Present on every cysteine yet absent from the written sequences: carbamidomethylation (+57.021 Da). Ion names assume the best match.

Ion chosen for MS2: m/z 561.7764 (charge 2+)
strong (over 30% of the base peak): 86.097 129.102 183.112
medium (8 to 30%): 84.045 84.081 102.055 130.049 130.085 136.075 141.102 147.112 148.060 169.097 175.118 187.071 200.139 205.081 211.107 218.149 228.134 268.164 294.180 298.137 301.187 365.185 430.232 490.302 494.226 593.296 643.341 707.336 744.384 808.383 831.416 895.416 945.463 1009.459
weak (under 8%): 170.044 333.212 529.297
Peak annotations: 86.097 (L/I immonium); 129.102 (y(1)-H2O); 831.416 (y(8)-CH4SO); 895.416 (y(8)); 228.134 (b(2)); 147.112 (y(1)); 211.107 (b(2)-NH3); 494.226 (y(4)); 84.081 (K-NH3 immonium); 707.336 (y(6)); 365.185 (y(3)); 643.341 (y(6)-CH4SO); 593.296 (y(5)); 808.383 (y(7)); 218.149 (y(2)); 102.055 (E immonium); 744.384 (y(7)-CH4SO); 430.232 (y(4)-CH4SO); 200.139 (a(2)); 945.463 (y(9)-CH4SO); 298.137 (b(3)-NH3); 84.045 (E-H2O immonium); 130.085 (y(1)-NH3); 301.187 (y(3)-CH4SO); 1009.459 (y(9)); 529.297 (y(5)-CH4SO)
Interpretation: LNSTNVEM[Oxidation]AK - 99%
PTMs: oxidation on M8
Molecular formula: C45H79N13O18S
Monoisotopic mass: 1121.5387 Da
Bonds covered: 9 of 9
Protein: Proteasome subunit alpha type (MEDL_2383, A0A8S3PV36)
Protein positions: 194-203
Species: Mytilus edulis

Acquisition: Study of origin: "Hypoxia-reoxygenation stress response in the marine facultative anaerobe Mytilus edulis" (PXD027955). Species: Mytilus edulis. The study tests how isolated mitochondria of the blue mussel respond to acute hypoxia-reoxygenation stress (10 min anoxia then 15 min reoxygenation) compared with normoxic controls. Enriched mitochondrial phosphoproteins were analysed by label-free LC-MS/MS in five biological replicates per condition. Sample details: material: digestive gland mitochondria; extract: phosphoprotein enrichment; treatment: hypoxia-reoxygenation (10 min anoxia, 15 min reoxygenation). Peptides were generated by digestion with trypsin. What were the spectra measured on? Q Exactive.